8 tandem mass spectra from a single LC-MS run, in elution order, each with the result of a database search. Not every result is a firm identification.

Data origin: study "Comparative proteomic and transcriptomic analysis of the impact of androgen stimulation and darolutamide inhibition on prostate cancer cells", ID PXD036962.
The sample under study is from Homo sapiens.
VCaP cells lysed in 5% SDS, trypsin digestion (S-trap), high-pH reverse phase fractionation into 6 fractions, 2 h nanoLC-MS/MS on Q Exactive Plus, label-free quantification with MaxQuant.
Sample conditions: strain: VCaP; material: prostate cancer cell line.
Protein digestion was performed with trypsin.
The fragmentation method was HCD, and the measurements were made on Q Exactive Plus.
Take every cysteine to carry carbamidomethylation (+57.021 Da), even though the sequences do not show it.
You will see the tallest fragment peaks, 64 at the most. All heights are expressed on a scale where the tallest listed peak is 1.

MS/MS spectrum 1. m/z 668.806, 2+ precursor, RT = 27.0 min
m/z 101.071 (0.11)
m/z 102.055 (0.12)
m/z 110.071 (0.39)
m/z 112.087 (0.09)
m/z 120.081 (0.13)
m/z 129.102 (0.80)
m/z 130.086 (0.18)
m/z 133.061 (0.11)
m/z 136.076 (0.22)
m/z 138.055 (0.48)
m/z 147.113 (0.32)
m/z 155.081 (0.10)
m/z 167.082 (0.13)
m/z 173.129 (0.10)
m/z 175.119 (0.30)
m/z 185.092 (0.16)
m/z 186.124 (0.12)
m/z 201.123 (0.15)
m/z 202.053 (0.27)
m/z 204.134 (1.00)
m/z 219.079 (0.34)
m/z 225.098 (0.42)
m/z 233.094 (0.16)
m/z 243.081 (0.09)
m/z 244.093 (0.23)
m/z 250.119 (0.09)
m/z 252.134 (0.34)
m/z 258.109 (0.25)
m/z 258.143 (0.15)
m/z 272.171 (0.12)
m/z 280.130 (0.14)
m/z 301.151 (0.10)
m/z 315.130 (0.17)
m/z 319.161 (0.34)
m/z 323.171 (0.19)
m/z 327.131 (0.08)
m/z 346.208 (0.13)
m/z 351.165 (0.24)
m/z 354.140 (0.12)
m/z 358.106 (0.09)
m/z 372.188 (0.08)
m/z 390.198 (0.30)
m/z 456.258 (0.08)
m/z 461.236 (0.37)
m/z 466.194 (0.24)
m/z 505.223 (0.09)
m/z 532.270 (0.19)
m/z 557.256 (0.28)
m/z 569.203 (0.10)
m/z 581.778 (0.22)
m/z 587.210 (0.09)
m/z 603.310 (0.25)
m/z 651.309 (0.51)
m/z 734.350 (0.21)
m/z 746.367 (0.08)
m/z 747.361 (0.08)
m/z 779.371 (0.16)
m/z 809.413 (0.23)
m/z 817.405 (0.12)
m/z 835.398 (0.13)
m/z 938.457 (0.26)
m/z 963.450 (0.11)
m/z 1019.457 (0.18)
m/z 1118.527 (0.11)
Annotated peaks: 147.113 (y1 +K), 390.198 (y3 +NE), 505.223 (y4 +D), 746.367 (y6 +QL), 817.405 (y7 +A), 1019.457 (y9 +SN[Deamidated]), 1118.527 (y10 +V), 219.079 (b2 +AM[Oxidation]), 129.102 (y1-H2O), 130.086 (y1-NH3), 258.143 (y2-H2O), 372.188 (y3-H2O), 155.081 (b2-CH4SO), 101.071 (Imm-Q), 102.055 (Imm-E)
Suggested sequence: AM[Oxidation]VSN[Deamidated]AQLDNEK
How sure: 90%
Formula: C53H89N15O23S | Cleavages seen: 7 of 11 | Order not shown by the fragments: A1-M2, S4-N5, Q7-L8, N10-E11

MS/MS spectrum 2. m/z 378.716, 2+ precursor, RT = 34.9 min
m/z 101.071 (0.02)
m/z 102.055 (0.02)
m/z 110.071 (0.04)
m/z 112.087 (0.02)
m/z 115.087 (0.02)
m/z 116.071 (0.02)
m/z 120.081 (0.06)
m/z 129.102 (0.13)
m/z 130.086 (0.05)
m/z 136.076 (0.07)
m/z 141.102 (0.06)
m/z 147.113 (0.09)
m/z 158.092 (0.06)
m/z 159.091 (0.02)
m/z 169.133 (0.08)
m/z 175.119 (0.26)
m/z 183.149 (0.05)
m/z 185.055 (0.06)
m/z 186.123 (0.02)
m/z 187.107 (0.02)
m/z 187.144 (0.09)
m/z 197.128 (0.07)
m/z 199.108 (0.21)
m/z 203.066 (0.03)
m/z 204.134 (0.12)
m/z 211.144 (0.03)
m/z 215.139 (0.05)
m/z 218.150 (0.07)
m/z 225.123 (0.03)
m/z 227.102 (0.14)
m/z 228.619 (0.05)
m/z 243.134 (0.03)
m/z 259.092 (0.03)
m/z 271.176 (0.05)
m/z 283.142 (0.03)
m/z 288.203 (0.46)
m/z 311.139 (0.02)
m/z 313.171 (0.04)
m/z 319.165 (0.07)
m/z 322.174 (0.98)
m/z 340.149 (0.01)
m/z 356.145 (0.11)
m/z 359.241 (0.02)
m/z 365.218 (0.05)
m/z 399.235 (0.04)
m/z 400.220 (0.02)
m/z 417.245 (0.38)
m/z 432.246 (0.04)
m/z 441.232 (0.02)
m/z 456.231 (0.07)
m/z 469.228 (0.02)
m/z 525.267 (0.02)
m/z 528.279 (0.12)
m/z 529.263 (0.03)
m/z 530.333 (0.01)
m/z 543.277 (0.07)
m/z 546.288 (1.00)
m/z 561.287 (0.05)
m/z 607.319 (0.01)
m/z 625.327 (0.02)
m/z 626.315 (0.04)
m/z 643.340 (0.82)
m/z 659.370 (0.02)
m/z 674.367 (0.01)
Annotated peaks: 175.119 (y1 +R), 288.203 (y2 +L), 359.241 (y3 +A), 158.092 (y1-NH3), 271.176 (y2-NH3), 110.071 (Imm-H), 112.087 (Imm-R-NH3)
Suggested sequence: TGHTALR isolated at M+1
How sure: 25%
Next best: LPVQGDK, 15%

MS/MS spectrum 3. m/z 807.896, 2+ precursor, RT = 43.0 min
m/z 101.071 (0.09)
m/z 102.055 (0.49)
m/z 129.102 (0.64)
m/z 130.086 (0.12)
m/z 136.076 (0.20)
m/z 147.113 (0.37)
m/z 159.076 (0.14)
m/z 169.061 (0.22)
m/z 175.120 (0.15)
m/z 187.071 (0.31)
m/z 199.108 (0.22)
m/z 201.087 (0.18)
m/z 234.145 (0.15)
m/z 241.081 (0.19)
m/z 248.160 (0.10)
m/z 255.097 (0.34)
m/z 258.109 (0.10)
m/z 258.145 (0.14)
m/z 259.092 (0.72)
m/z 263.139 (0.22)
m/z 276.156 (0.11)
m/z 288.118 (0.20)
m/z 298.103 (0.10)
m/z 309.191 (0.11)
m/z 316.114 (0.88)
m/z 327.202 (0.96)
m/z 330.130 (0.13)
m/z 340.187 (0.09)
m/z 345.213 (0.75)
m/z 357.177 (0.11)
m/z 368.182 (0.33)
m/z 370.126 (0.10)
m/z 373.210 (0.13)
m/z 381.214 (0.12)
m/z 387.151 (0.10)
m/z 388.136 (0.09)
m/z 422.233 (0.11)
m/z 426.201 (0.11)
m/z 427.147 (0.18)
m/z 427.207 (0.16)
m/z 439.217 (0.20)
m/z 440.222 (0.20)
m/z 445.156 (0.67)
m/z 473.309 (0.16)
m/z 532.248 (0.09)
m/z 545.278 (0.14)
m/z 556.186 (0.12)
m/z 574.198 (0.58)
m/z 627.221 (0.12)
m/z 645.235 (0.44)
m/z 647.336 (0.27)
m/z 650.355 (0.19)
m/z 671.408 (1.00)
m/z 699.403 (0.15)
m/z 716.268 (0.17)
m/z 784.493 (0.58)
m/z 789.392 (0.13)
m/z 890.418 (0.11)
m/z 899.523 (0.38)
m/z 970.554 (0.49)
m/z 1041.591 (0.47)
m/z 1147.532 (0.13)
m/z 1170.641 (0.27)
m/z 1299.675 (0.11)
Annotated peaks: 147.113 (y1 +K), 248.160 (y2 +T), 345.213 (y3 +P), 473.309 (y4 +K), 671.408 (y6 +PT), 784.493 (y7 +L), 899.523 (y8 +D), 970.554 (y9 +A), 1041.591 (y10 +A), 1170.641 (y11 +E), 1299.675 (y12 +E), 187.071 (b2 +[Formyl]-SA), 316.114 (b3 +E), 445.156 (b4 +E), 574.198 (b5 +E), 645.235 (b6 +A), 716.268 (b7 +A), 129.102 (y1-H2O), 130.086 (y1-NH3), 327.202 (y3-H2O), 169.061 (b2-H2O), 298.103 (b3-H2O), 427.147 (b4-H2O), 556.186 (b5-H2O), 627.221 (b6-H2O), 159.076 (a2), 288.118 (a3), 199.108 (int. PT), 201.087 (int. AE), 241.081 (int. EE-H2O), 258.109 (int. AAD), 259.092 (int. EE), 330.130 (int. AEE), 370.126 (int. EEE-H2O), 387.151 (int. EAAD), 388.136 (int. EEE), 102.055 (Imm-E)
Suggested sequence: [Formyl]-SAEEEAADLPTKPTK
How sure: 85%
Formula: C68H111N17O28 | Cleavages seen: 12 of 14 | From protein: PEST proteolytic signal-containing nuclear protein (PCNP, Q8WW12) | Order not shown by the fragments: S1-A2, P10-T11

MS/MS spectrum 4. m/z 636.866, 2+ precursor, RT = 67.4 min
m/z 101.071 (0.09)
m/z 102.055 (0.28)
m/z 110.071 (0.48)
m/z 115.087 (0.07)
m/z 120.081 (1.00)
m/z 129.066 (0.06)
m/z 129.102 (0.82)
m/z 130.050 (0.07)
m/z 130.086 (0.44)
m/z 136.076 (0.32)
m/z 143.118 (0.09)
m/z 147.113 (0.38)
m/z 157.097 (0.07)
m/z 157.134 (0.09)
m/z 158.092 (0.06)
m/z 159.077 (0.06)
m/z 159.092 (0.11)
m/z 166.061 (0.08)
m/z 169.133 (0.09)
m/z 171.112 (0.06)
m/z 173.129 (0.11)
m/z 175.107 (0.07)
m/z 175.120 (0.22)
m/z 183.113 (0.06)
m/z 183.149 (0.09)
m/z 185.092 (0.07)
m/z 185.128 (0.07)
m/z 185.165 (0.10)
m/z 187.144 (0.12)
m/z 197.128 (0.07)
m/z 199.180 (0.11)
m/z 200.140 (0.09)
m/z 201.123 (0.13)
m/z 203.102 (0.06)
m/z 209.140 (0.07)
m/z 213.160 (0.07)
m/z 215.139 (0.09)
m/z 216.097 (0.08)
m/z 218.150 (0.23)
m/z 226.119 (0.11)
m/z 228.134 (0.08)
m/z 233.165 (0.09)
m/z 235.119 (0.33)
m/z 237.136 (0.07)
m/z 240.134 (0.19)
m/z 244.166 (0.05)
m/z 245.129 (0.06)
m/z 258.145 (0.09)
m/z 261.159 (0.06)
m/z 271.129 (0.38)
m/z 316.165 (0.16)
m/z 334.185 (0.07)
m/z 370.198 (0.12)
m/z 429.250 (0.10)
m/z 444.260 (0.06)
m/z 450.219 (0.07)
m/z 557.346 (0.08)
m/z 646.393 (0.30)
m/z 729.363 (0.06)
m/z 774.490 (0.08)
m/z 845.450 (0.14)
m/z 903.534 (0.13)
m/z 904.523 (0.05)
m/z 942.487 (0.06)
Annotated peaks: 147.113 (y1 +K), 218.150 (y2 +A), 646.393 (y6), 774.490 (y7 +K), 903.534 (y8 +E), 271.129 (b2 +[Formyl]-IE), 370.198 (b3 +V), 942.487 (b8), 129.102 (y1-H2O), 130.086 (y1-NH3), 200.140 (y2-H2O), 201.123 (y2-NH3), 316.165 (int. PFA), 429.250 (int. PFAI), 444.260 (int. KPFA), 102.055 (Imm-E), 120.081 (Imm-F)
Suggested sequence: [Formyl]-IEVEKPFAIAK
How sure: 85%
Formula: C60H97N13O17 | Cleavages seen: 7 of 10 | From protein: Peptidyl-prolyl cis-trans isomerase B (PPIB, P23284) | Order not shown by the fragments: I1-E2, P6-A8

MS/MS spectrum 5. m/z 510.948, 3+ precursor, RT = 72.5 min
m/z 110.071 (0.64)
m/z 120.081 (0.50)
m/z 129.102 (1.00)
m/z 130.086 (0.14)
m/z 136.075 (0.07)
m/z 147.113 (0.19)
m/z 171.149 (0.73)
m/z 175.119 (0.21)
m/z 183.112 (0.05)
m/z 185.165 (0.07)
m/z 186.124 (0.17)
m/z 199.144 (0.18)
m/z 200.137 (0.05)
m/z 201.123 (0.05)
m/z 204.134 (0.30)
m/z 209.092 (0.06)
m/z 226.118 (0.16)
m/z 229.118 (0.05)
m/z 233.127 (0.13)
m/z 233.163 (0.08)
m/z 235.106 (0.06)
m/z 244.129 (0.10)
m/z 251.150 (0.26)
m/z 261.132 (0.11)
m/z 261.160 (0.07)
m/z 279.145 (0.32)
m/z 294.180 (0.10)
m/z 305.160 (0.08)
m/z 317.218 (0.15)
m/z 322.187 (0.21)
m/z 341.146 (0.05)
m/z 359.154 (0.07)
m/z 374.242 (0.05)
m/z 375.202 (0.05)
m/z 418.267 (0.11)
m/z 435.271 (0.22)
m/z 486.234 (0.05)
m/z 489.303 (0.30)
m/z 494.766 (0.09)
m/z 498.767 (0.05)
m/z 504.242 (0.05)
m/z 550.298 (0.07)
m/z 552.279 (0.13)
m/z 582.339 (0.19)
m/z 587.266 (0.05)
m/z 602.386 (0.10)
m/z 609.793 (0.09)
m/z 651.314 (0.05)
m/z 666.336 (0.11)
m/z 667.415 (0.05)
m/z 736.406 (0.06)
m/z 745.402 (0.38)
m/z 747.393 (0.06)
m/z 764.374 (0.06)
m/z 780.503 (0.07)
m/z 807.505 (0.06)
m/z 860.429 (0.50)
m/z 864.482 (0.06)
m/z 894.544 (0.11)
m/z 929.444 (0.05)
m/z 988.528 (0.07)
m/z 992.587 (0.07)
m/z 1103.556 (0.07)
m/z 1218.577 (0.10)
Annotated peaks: 147.113 (y1 +K), 204.134 (y2 +G), 317.218 (y3 +L), 418.267 (y4 +T), 489.303 (y5 +A), 602.386 (y6 +I), 864.482 (y8 +DF), 279.145 (b2 +[Formyl]-LH), 929.444 (b7), 129.102 (y1-H2O), 130.086 (y1-NH3), 186.124 (y2-H2O), 201.123 (y4-NH3++), 261.132 (b2-H2O), 764.374 (b6-H2O), 251.150 (a2), 504.242 (int. PYKD), 651.314 (int. PYKDF), 110.071 (Imm-H), 120.081 (Imm-F), 136.075 (Imm-Y)
Suggested sequence: [Formyl]-LHPYKDFIATLGK
How sure: 85%
Formula: C73H111N17O19 | Cleavages seen: 8 of 12 | From protein: Prostatic acid phosphatase (ACP3, P15309) | Order not shown by the fragments: L1-H2, P3-K5, D6-F7

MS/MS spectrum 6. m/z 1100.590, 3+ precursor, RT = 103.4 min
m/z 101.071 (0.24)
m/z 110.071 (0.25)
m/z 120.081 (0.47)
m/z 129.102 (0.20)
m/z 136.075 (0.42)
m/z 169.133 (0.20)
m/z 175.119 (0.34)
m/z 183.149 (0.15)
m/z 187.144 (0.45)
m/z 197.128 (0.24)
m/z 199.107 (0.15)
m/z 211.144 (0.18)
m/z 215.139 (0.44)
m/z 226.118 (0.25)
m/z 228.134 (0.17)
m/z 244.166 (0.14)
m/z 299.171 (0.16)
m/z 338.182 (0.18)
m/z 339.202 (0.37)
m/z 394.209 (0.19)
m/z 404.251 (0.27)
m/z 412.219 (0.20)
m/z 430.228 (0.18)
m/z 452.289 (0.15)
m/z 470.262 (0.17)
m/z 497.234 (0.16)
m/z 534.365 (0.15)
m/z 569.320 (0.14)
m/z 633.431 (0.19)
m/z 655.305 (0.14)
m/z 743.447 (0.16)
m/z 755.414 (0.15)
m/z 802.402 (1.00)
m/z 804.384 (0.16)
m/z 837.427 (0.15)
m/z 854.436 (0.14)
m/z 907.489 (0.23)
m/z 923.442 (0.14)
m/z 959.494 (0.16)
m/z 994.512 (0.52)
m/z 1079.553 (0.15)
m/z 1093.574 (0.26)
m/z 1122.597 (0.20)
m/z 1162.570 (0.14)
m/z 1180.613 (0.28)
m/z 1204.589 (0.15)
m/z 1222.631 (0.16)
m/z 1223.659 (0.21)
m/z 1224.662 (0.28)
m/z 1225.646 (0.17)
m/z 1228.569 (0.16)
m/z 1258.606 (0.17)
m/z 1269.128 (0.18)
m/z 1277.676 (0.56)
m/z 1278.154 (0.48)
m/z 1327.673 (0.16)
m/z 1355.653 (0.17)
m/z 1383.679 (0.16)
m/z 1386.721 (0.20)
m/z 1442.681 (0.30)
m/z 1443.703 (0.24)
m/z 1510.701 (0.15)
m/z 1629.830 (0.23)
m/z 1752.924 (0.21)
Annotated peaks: 404.251 (y4), 907.489 (y9), 994.512 (y10 +S), 1093.574 (y11 +V), 1180.613 (y12 +S), 1327.673 (y13 +F), 1278.154 (y24++), 211.144 (b2 +LP), 339.202 (b3 +Q), 452.289 (b4 +L), 743.447 (b6 +YK), 129.102 (y1-H2O), 1269.128 (y24-H2O++), 183.149 (a2), 101.071 (Imm-Q), 120.081 (Imm-F), 136.075 (Imm-Y)
Suggested sequence: LPQLYKPPTPEMLAYLDFSVSTTGMLTGVK isolated at M+2
How sure: 90%
Formula: C152H241N33O44S2 | Cleavages seen: 10 of 29 | From protein: Disco-interacting protein 2 homolog B (DIP2B, Q9P265) | Order not shown by the fragments: L1-P2, Y5-K6, P7-D17, T22-L26, T27-K30

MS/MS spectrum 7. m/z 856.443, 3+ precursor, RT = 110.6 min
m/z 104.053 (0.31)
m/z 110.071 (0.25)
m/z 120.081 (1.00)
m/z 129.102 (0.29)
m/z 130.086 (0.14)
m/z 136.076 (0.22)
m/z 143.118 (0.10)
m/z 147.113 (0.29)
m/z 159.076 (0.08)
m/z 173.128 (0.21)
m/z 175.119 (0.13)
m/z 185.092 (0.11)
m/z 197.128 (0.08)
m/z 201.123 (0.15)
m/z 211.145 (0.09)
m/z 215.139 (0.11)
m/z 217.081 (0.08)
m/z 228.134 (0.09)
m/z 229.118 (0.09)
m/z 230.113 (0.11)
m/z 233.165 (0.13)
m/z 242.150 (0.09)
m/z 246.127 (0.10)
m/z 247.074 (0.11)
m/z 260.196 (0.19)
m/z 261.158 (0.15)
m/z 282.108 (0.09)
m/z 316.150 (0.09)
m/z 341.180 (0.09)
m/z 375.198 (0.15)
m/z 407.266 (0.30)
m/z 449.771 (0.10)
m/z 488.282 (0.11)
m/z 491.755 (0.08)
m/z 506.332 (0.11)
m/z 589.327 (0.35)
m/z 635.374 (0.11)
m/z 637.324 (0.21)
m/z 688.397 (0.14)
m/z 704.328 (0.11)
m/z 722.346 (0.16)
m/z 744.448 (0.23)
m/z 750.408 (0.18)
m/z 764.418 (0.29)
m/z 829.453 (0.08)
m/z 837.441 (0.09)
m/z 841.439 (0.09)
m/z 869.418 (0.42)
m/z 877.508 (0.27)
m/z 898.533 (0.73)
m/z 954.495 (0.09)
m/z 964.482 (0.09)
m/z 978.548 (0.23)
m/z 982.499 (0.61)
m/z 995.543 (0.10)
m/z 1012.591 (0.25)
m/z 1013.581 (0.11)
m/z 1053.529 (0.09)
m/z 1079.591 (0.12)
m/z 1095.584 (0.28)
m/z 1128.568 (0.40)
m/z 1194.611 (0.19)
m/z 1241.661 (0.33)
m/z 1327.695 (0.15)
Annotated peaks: 147.113 (y1 +K), 260.196 (y2 +L), 407.266 (y3 +F), 506.332 (y4 +V), 635.374 (y5 +E), 764.418 (y6 +E), 877.508 (y7 +L), 978.548 (y8 +T), 1079.591 (y9 +T), 1194.611 (y10 +D), 201.123 (b2 +SL), 316.150 (b3 +D), 637.324 (b6 +ALH), 750.408 (b7 +L), 837.441 (b8 +S), 1128.568 (b11 +SFG), 1241.661 (b12 +L), 129.102 (y1-H2O), 130.086 (y1-NH3), 1053.529 (b10-H2O), 173.128 (a2), 197.128 (int. TL-H2O), 215.139 (int. TL), 217.081 (int. DT), 229.118 (int. LD), 233.165 (int. FL-CO), 247.074 (int. MD), 261.158 (int. FL), 104.053 (Imm-M), 110.071 (Imm-H), 120.081 (Imm-F)
Suggested sequence: SLDALHLSSFGLMDTTLEEVFLK isolated at M+1
How sure: 99%
Formula: C116H184N26O37S | Cleavages seen: 17 of 22 | From protein: ATP-binding cassette sub-family A member 2 (ABCA2, Q9BZC7) | Order not shown by the fragments: S1-L2, A4-H6, S9-G11

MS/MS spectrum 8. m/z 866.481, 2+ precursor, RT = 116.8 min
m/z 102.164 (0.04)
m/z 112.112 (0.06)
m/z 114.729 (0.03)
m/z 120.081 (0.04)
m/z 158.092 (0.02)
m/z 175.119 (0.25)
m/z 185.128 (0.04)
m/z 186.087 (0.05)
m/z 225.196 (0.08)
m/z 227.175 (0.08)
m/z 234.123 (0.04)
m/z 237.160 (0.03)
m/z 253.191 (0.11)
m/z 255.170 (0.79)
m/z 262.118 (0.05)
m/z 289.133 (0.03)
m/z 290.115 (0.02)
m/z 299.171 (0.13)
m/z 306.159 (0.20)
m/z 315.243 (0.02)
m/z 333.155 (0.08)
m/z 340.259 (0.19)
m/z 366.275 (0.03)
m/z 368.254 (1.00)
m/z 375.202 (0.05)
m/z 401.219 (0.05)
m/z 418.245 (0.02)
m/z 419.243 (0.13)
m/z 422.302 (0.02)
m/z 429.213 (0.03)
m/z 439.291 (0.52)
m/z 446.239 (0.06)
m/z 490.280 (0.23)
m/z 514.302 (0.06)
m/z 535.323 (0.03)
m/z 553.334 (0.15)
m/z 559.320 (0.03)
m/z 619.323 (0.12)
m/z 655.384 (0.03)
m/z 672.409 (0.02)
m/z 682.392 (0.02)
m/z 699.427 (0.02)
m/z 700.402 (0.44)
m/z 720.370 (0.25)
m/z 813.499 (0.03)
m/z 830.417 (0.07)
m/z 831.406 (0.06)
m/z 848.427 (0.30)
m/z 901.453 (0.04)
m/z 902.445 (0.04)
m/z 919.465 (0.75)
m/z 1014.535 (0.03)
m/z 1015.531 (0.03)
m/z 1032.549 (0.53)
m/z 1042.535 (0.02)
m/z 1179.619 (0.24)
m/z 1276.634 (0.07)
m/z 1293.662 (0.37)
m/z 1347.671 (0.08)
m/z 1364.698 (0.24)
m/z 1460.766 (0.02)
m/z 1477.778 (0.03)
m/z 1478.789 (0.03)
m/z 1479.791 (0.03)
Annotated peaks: 175.119 (y1 +R), 306.159 (y2 +M), 419.243 (y3 +L), 490.280 (y4 +A), 619.323 (y5 +E), 720.370 (y6 +T), 848.427 (y7 +Q), 919.465 (y8 +A), 1032.549 (y9 +L), 1179.619 (y10 +F), 1293.662 (y11 +N), 1364.698 (y12 +A), 1477.778 (y13 +L), 255.170 (b2 +[Formyl]-IL), 368.254 (b3 +L), 439.291 (b4 +A), 553.334 (b5 +N), 700.402 (b6 +F), 158.092 (y1-NH3), 289.133 (y2-NH3), 830.417 (y7-H2O), 831.406 (y7-NH3), 901.453 (y8-H2O), 902.445 (y8-NH3), 1014.535 (y9-H2O), 1015.531 (y9-NH3), 1276.634 (y11-NH3), 1347.671 (y12-NH3), 1460.766 (y13-NH3), 237.160 (b2-H2O), 535.323 (b5-H2O), 682.392 (b6-H2O), 227.175 (a2), 340.259 (a3), 672.409 (a6), 185.128 (int. LA), 186.087 (int. AN), 234.123 (int. NF-CO), 262.118 (int. NF), 299.171 (int. LAN), 333.155 (int. ANF), 375.202 (int. NFL), 446.239 (int. LANF), 120.081 (Imm-F), 1478.789 (y13 iso1), 1479.791 (y13 iso2)
Suggested sequence: [Formyl]-ILLANFLAQTEALMR
How sure: 90%
Formula: C78H130N20O22S | Cleavages seen: 13 of 14 | From protein: Glucose-6-phosphate isomerase (GPI, P06744) | Order not shown by the fragments: I1-L2